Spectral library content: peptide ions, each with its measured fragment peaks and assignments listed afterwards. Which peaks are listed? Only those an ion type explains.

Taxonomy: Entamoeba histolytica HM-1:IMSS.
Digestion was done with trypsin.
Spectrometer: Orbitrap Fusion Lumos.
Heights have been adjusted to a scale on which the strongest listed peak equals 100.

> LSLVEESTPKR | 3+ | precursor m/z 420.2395
158.092,32 y1-NH3
173.128,81 a2
175.119,100 y1
183.113,10 b2-H2O
201.123,70 b2
296.195,10 b3-H2O
350.189,11 y6-H2O^2
400.267,14 y3
414.715,11 y7-H2O^2
473.254,27 y8^2
501.314,12 y4
573.309,14 y10^2
588.341,46 y5
717.388,39 y6
846.431,66 y7
945.498,25 y8
Estimated confidence: secure

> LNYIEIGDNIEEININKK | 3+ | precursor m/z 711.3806
200.139,19 a2
211.108,26 b2-NH3
228.134,100 b2
286.140,6 int(IGD)
287.099,7 int(GDN)
356.219,7 int(IEI)
357.178,12 int(NIE)
389.251,22 y3
391.198,41 b3
400.182,6 int(IGDN)
406.197,16 int(YIE)
485.274,6 y8-H2O^2
502.337,8 y4
616.378,26 y5
665.355,6 y11^2
693.867,23 y12^2
729.464,13 y6
750.406,22 y13^2
805.923,6 y14-H2O^2
814.929,22 y14^2
858.506,14 y7
871.470,14 y15^2
969.537,8 y8-H2O
987.548,53 y8
1100.636,8 y9
1214.667,6 y10
1329.705,8 y11
1369.687,9 y12-NH3
1386.731,28 y12
1499.804,11 y13
Estimated confidence: secure

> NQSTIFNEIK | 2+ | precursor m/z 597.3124
129.102,100 y1-H2O
130.086,49 y1-NH3
147.113,55 y1
226.082,48 b2-NH3
243.109,55 b2
260.196,22 y2
371.229,8 y3-H2O
389.241,7 y3
391.162,19 int(FNE)
503.283,21 y4
504.247,10 int(IFNE)
531.283,7 y9-H2O^2
650.351,63 y5
674.320,7 b6-NH3
763.433,26 y6
864.482,36 y7
951.514,81 y8
Estimated confidence: secure

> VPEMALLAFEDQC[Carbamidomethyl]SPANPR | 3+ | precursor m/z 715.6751
157.133,7 int(AL-CO)
169.097,4 int(PA)
169.134,4 a2
175.119,18 y1
185.129,7 int(AL)
191.118,7 int(AF-CO)
197.129,6 b2
217.083,5 int(ED-CO)
219.113,9 int(AF)
227.067,10 int(ED-H2O)
227.103,13 int(PE)
244.093,18 int(DQ)
245.077,4 int(ED)
248.070,4 int(C[Carbamidomethyl]S)
249.123,7 int(FE-CO)
255.145,9 y2-NH3
272.172,49 y2
277.118,17 int(FE)
277.656,22 y5^2
283.141,9 int(PAN)
298.212,4 int(ALL)
321.172,4 y6^2
326.172,5 b3
348.155,3 int(AFE)
355.124,5 int(EDQ-H2O)
358.143,15 int(PEM)
369.186,5 y3-NH3
373.136,3 int(EDQ)
386.215,12 y3
392.143,9 int(FED)
429.180,13 int(PEMA)
456.211,8 y8-H2O^2
457.253,13 y4
463.183,4 int(AFED)
520.204,5 int(FEDQ)
528.250,10 b5
537.276,4 y5-NH3
542.264,22 int(PEMAL)
554.304,78 y5
623.328,4 b6-H2O
624.315,4 y6-NH3
641.335,100 b6
655.346,23 int(PEMALL)
754.416,19 b7
784.346,4 y7-NH3
797.460,4 a8
801.366,64 y7
825.454,34 b8
912.401,13 y8-NH3
929.423,15 y8
972.526,9 b9
1027.422,4 y9-NH3
1044.450,19 y9
1101.560,4 b10
1173.495,7 y10
1216.597,4 b11
Estimated confidence: secure

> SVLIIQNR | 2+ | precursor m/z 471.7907
101.071,3 imm Q
112.087,1 imm R-NH3
158.092,2 y1-NH3
159.113,100 a2
175.119,11 y1
185.165,2 int(VL-CO)
187.108,55 b2
199.180,26 int(LI-CO)
213.160,1 int(VL)
227.175,11 int(LI)
242.150,2 int(IQ)
265.656,3 y4^2
272.135,5 y2-NH3
282.181,1 b3-H2O
289.162,5 y2
300.190,21 b3
385.281,1 a4
400.193,5 y3-NH3
413.277,2 b4
417.221,20 y3
513.277,4 y4-NH3
530.304,84 y4
626.361,3 y5-NH3
643.388,63 y5
739.444,3 y6-NH3
756.471,86 y6
Estimated confidence: secure

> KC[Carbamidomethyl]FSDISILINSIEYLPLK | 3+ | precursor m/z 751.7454
173.129,14 int(IS-CO)
183.113,5 int(IS-H2O)
183.149,28 int(LP-CO)
184.073,5 int(NS-H2O)
199.181,16 int(IL-CO)
201.124,19 int(IS)
202.083,10 int(NS)
211.144,23 int(LP)
215.139,9 int(IE-CO)
227.176,13 int(IL)
228.134,12 int(IN)
229.118,11 int(DI)
243.134,14 int(IE)
260.197,7 y2
293.113,7 int(EY)
315.166,7 int(INS)
330.165,6 int(SIE)
339.238,6 y3-H2O
357.250,100 y3
374.207,7 int(YLP)
395.138,5 int(C[Carbamidomethyl]FS)
406.196,6 int(IEY)
410.687,15 b7-H2O^2
444.209,10 int(NSIE)
467.228,9 b8-H2O^2
470.334,16 y4
476.234,6 b8^2
510.165,7 int(C[Carbamidomethyl]FSD)
532.776,11 b9^2
633.396,16 y5
638.260,16 b5
762.440,35 y6
820.364,53 b7-H2O
838.376,48 b7
875.524,20 y7
923.464,6 a8
933.452,15 b8-H2O
951.462,79 b8
962.552,24 y8
1046.529,6 b9-H2O
1059.581,13 y9-NH3
1064.543,49 b9
1076.598,41 y9
1172.656,6 y10-NH3
1177.628,8 b10
1189.687,22 y10
1302.762,6 y11
Estimated confidence: secure